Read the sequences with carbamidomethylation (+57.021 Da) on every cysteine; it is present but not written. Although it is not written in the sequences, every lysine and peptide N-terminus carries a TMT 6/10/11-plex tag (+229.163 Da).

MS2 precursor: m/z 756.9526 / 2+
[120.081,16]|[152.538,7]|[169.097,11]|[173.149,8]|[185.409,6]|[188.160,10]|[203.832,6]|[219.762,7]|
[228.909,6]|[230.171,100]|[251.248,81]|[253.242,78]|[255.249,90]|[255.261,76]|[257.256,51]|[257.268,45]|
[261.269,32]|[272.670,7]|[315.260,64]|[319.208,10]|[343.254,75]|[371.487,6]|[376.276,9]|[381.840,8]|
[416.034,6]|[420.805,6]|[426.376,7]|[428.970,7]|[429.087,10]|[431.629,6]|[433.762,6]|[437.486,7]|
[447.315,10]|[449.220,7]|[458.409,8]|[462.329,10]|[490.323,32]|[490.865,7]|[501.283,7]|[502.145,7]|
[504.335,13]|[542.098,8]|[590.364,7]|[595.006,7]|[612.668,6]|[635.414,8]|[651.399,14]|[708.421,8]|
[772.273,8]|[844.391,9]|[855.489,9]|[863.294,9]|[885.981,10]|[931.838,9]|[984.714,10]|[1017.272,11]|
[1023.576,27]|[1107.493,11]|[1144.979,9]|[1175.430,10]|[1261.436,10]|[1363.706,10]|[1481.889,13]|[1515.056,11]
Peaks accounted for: y1 at 376.276, y2 at 447.315, y3 at 504.335, y4 at 651.399, y5 at 708.421, y6 at 855.489, y8 at 1023.576, b1 at 343.254, b2 at 490.323, a1 at 315.260, a2 at 462.329, F immonium at 120.081, whole tag at 230.171
Best match: LFPAFGFGAK
Reliability: almost certain
Lower-ranked matches: none found
Modified residues: only the fixed ones; Calculated mass: 1511.8906 Da; Error: +0.0 ppm; Cleavages seen: 8 of 9; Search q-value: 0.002; Precursor neutral mass: 1511.891 Da

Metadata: Organism(s): Cyprinodon variegatus. Experimental condition: run type: fraction series; material: liver; sex: male; TMT mix: 5 ethinyl estradiol 100 ng/L pools and 5 solvent control (DMSO) pools; time: 7 days exposure. The protease used was trypsin. For these measurements the instrument was LTQ Orbitrap Elite.